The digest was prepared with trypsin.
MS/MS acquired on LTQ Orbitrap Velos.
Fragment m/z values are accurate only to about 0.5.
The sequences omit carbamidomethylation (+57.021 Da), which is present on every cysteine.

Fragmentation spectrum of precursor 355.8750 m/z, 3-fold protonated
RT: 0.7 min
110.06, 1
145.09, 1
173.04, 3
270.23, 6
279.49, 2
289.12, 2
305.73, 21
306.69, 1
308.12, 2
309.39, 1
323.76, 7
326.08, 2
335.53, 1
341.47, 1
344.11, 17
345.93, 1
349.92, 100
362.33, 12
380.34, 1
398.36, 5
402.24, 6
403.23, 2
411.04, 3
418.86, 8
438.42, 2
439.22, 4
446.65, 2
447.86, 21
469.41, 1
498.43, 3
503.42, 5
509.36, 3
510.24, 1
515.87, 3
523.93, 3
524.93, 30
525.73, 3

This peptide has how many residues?
9 residues long.

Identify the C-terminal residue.
Arginine (R)

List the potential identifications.
1. QTLLAHLNR (99%)

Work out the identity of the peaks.
y3: 402.24
y4 2+: 270.23
y5 2+: 305.73
y6 2+: 362.33
y7 2+: 418.86
b4-NH3: 439.22
b5-H2O: 509.36
precursor-H2O 3+: 349.92
y3 13C: 403.23

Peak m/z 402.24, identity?
m/z 402.24 corresponds to y3, i.e. the last 3 residues (LNR), charge 1+.